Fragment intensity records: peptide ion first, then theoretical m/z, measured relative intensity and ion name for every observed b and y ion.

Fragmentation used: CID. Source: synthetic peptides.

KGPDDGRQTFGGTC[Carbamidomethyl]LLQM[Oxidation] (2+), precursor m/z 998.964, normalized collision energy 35
283.176  1 "b_3"
294.112  18 "y_2"
398.203  166 "b_4"
407.196  42 "y_3"
478.233  9 "b_9²⁺"
513.230  365 "b_5"
520.280  20 "y_4"
551.767  3 "b_10²⁺"
570.252  10 "b_6"
580.278  3 "b_11²⁺"
608.789  3 "b_12²⁺"
659.313  8 "b_13²⁺"
680.311  31 "y_5"
714.342  24 "y_12²⁺"
726.353  67 "b_7"
739.328  51 "b_14²⁺"
781.358  46 "y_6"
795.870  175 "b_15²⁺"
800.366  10 "y_14²⁺"
838.380  90 "y_7"
852.412  536 "b_16²⁺"
854.411  73 "b_8"
857.880  8 "y_15²⁺"
895.401  93 "y_8"
906.406  128 "y_16²⁺"
916.441  999 "b_17²⁺"
955.459  52 "b_9"
1042.470  48 "y_9"
1102.528  130 "b_10"
1143.517  32 "y_10"
1159.549  64 "b_11"
1216.571  48 "b_12"
1271.576  17 "y_11"
1317.618  38 "b_13"
1427.677  10 "y_12"
1477.649  7 "b_14"
1484.698  388 "y_13"
1590.733  47 "b_15"
1599.725  178 "y_14"
1703.817  80 "b_16"
1714.752  3 "y_15"
1811.805  4 "y_16"
1831.876  3 "b_17"
1868.827  9 "y_17"

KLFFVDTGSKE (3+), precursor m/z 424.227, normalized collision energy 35
121.597  1 "b_2²⁺"
148.060  75 "y_1"
182.097  4 "y_3²⁺"
195.131  5 "b_3²⁺"
210.608  9 "y_4²⁺"
242.186  54 "b_2"
261.132  222 "y_5²⁺"
268.665  12 "b_4²⁺"
276.155  50 "y_2"
318.199  157 "b_5²⁺"
318.645  288 "y_6²⁺"
363.187  127 "y_3"
368.180  27 "y_7²⁺"
375.713  100 "b_6²⁺"
389.255  125 "b_3"
420.209  6 "y_4"
426.237  6 "b_7²⁺"
441.714  43 "y_8²⁺"
454.747  36 "b_8²⁺"
498.263  14 "b_9²⁺"
515.248  37 "y_9²⁺"
521.257  144 "y_5"
536.323  999 "b_4"
562.311  137 "b_10²⁺"
635.392  533 "b_5"
636.284  394 "y_6"
735.352  4 "y_7"
750.419  125 "b_6"
851.466  3 "b_7"
882.420  1 "y_8"
995.520  3 "b_9"

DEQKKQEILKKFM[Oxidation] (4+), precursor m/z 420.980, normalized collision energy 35
166.053  55 "y_1"
190.442  3 "y_4³⁺"
210.447  5 "b_5³⁺"
221.112  10 "y_3²⁺"
228.137  41 "y_5³⁺"
245.077  252 "b_2"
251.119  20 "b_4²⁺"
253.133  23 "b_6³⁺"
265.831  16 "y_6³⁺"
285.159  58 "y_4²⁺"
296.147  13 "b_7³⁺"
313.122  125 "y_2"
315.166  28 "b_5²⁺"
351.532  85 "y_8³⁺"
373.135  194 "b_3"
379.196  163 "b_6²⁺"
398.243  497 "y_6²⁺"
436.928  270 "y_10³⁺"
441.217  263 "y_3"
443.717  122 "b_7²⁺"
456.933  119 "b_11³⁺"
462.765  183 "y_7²⁺"
479.615  999 "y_11³⁺"
500.259  227 "b_8²⁺"
505.956  317 "b_12³⁺"
522.629  433 "y_12³⁺"
526.794  499 "y_8²⁺"
569.312  387 "y_4"
590.842  110 "y_9²⁺"
620.848  28 "b_10²⁺"
629.325  49 "b_5"
654.889  23 "y_10²⁺"
682.396  146 "y_5"
684.896  28 "b_11²⁺"
718.918  8 "y_11²⁺"
757.384  12 "b_6"
758.430  10 "b_12²⁺"
783.440  4 "y_12²⁺"
795.480  18 "y_6"
886.427  8 "b_7"
924.522  8 "y_7"
999.511  3 "b_8"
1052.581  1 "y_8"
1112.595  1 "b_9"

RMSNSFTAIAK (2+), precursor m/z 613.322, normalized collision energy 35
218.150  293 "y_2"
252.163  4 "y_5²⁺"
288.149  17 "b_2"
331.234  152 "y_3"
362.166  17 "b_6²⁺"
375.181  25 "b_3"
402.271  82 "y_4"
412.690  61 "b_7²⁺"
426.235  21 "y_8²⁺"
448.208  144 "b_8²⁺"
489.224  33 "b_4"
503.319  86 "y_5"
504.750  77 "b_9²⁺"
535.271  13 "y_10²⁺"
540.269  43 "b_10²⁺"
576.256  71 "b_5"
650.387  27 "y_6"
723.324  118 "b_6"
737.419  20 "y_7"
824.372  175 "b_7"
851.462  27 "y_8"
895.409  999 "b_8"
938.494  27 "y_9"
1008.493  848 "b_9"
1069.535  53 "y_10"
1079.530  702 "b_10"

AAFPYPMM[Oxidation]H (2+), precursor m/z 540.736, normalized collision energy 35
156.077  127 "y_1"
266.106  1 "y_4²⁺"
290.150  171 "b_3"
303.112  34 "y_2"
347.638  15 "y_5²⁺"
387.203  22 "b_4"
396.164  886 "y_6²⁺"
469.699  999 "y_7²⁺"
505.217  39 "y_8²⁺"
550.266  36 "b_5"
647.319  19 "b_6"
694.269  44 "y_5"
778.359  20 "b_7"
791.321  775 "y_6"
925.395  191 "b_8"
938.390  20 "y_7"
1009.427  1 "y_8"

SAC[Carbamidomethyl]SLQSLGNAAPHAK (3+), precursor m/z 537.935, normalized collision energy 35
159.076  26 "b_2"
178.108  4 "y_3²⁺"
218.150  6 "y_2"
262.153  6 "y_5²⁺"
297.672  7 "y_6²⁺"
319.107  32 "b_3"
354.693  19 "y_7²⁺"
355.209  24 "y_3"
383.204  27 "y_8²⁺"
406.139  21 "b_4"
439.746  22 "y_9²⁺"
452.262  128 "y_4"
483.262  71 "y_10²⁺"
519.223  213 "b_5"
523.299  90 "y_5"
547.291  37 "y_11²⁺"
594.336  22 "y_6"
603.833  57 "y_12²⁺"
647.282  383 "b_6"
647.349  383 "y_13²⁺"
697.828  21 "b_14²⁺"
708.379  30 "y_7"
727.364  999 "y_14²⁺"
733.346  25 "b_15²⁺"
734.314  35 "b_7"
762.883  15 "y_15²⁺"
765.400  44 "y_8"
847.398  12 "b_8"
878.484  9 "y_9"
904.419  7 "b_9"
965.516  5 "y_10"
1018.462  1 "b_10"
1089.499  1 "b_11"
1160.536  1 "b_12"

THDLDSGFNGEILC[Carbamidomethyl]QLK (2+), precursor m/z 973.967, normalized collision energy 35
354.141  194 "b_3"
388.255  36 "y_3"
467.225  186 "b_4"
494.212  9 "b_9²⁺"
537.784  18 "y_9²⁺"
548.286  390 "y_4"
582.252  619 "b_5"
587.244  14 "b_11²⁺"
611.318  9 "y_10²⁺"
643.786  27 "b_12²⁺"
661.370  637 "y_5"
669.284  267 "b_6"
700.328  45 "b_13²⁺"
726.305  136 "b_7"
774.454  449 "y_6"
780.343  94 "b_14²⁺"
797.401  71 "y_14²⁺"
844.373  49 "b_15²⁺"
854.914  179 "y_15²⁺"
873.374  392 "b_8"
900.915  89 "b_16²⁺"
903.497  150 "y_7"
923.444  152 "y_16²⁺"
960.518  413 "y_8"
987.417  214 "b_9"
1044.438  95 "b_10"
1074.561  558 "y_9"
1173.481  345 "b_11"
1221.630  209 "y_10"
1278.651  617 "y_11"
1286.565  564 "b_12"
1365.683  999 "y_12"
1399.649  449 "b_13"
1480.710  639 "y_13"
1559.679  126 "b_14"
1593.794  332 "y_14"
1687.738  114 "b_15"
1708.821  534 "y_15"
1800.822  59 "b_16"

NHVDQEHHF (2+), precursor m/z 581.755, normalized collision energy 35
252.109  265 "b_2"
285.127  23 "y_4²⁺"
303.145  218 "y_2"
351.178  147 "b_3"
440.204  43 "y_3"
456.204  28 "y_7²⁺"
466.204  113 "b_4"
499.215  999 "b_8²⁺"
524.733  265 "y_8²⁺"
697.305  93 "y_5"
723.306  28 "b_6"
812.332  454 "y_6"
860.365  256 "b_7"
911.401  474 "y_7"

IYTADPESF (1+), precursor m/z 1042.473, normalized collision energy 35
378.202  11 "b_3"
382.161  7 "y_3"
449.239  6 "b_4"
479.214  999 "y_4"
564.266  178 "b_5"
594.241  197 "y_5"
661.319  20 "b_6"
665.278  57 "y_6"
766.325  205 "y_7"
790.362  251 "b_7"
877.394  602 "b_8"
929.389  29 "y_8"

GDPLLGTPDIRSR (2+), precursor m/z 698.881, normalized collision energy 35
262.151  3 "y_2"
270.108  4 "b_3"
372.212  4 "y_6²⁺"
383.193  6 "b_4"
418.252  3 "y_3"
451.246  5 "y_8²⁺"
496.277  12 "b_5"
507.788  9 "y_9²⁺"
531.336  71 "y_4"
553.298  8 "b_6"
564.330  4 "y_10²⁺"
568.309  4 "b_11²⁺"
611.825  3 "b_12²⁺"
612.857  999 "y_11²⁺"
646.363  9 "y_5"
654.346  31 "b_7"
743.416  23 "y_6"
751.398  2 "b_8"
844.464  5 "y_7"
866.425  10 "b_9"
901.485  13 "y_8"
979.509  2 "b_10"
1014.569  4 "y_9"
1127.653  1 "y_10"
1135.611  2 "b_11"
1222.643  4 "b_12"
1224.706  1 "y_11"

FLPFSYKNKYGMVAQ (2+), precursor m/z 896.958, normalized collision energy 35
261.160  4 "b_2"
358.213  16 "b_3"
442.239  11 "b_7²⁺"
455.726  8 "y_8²⁺"
499.261  17 "b_8²⁺"
505.244  341 "y_5"
505.281  341 "b_4"
519.774  8 "y_9²⁺"
592.313  77 "b_5"
601.305  7 "y_10²⁺"
644.821  84 "y_11²⁺"
644.840  84 "b_10²⁺"
718.356  14 "y_12²⁺"
755.376  288 "b_6"
766.882  56 "y_13²⁺"
796.402  32 "y_7"
823.424  984 "y_14²⁺"
823.924  984 "b_14²⁺"
997.514  10 "b_8"
1038.540  102 "y_9"
1201.603  180 "y_10"
1288.635  999 "y_11"
1288.672  999 "b_10"
1345.694  13 "b_11"
1476.734  6 "b_12"
1532.757  42 "y_13"
1645.841  90 "y_14"
1646.840  105 "b_14"

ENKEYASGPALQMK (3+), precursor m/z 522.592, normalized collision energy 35
147.113  4 "y_1"
244.093  16 "b_2"
251.119  8 "b_4²⁺"
260.152  26 "y_4²⁺"
278.153  79 "y_2"
344.197  999 "y_6²⁺"
368.169  47 "b_6²⁺"
372.707  547 "y_7²⁺"
406.212  91 "y_3"
411.685  30 "b_7²⁺"
416.223  436 "y_8²⁺"
440.196  180 "b_8²⁺"
451.742  80 "y_9²⁺"
488.722  29 "b_9²⁺"
501.230  71 "b_4"
519.296  4 "y_4"
533.273  12 "y_10²⁺"
580.783  33 "b_11²⁺"
590.333  82 "y_5"
597.795  9 "y_11²⁺"
644.812  44 "b_12²⁺"
661.842  38 "y_12²⁺"
664.294  26 "b_5"
687.386  732 "y_6"
710.332  52 "b_13²⁺"
718.864  130 "y_13²⁺"
735.331  86 "b_6"
744.407  192 "y_7"
822.363  53 "b_7"
831.439  161 "y_8"
879.384  64 "b_8"
902.476  10 "y_9"
1047.474  2 "b_10"

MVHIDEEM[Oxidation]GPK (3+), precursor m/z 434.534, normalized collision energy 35
147.113  12 "y_1"
224.615  15 "y_4²⁺"
231.116  17 "b_2"
241.133  7 "b_4²⁺"
244.166  13 "y_2"
289.136  7 "y_5²⁺"
298.647  88 "b_5²⁺"
301.187  93 "y_3"
353.657  20 "y_6²⁺"
363.168  74 "b_6²⁺"
368.175  58 "b_3"
411.171  35 "y_7²⁺"
427.689  45 "b_7²⁺"
448.222  135 "y_4"
467.713  54 "y_8²⁺"
481.259  22 "b_4"
501.207  23 "b_8²⁺"
529.718  13 "b_9²⁺"
536.242  186 "y_9²⁺"
577.265  288 "y_5"
578.244  75 "b_10²⁺"
585.777  999 "y_10²⁺"
596.286  44 "b_5"
706.308  77 "y_6"
725.329  42 "b_6"
821.335  30 "y_7"
854.371  12 "b_7"
934.419  25 "y_8"
1001.407  1 "b_8"
1058.428  1 "b_9"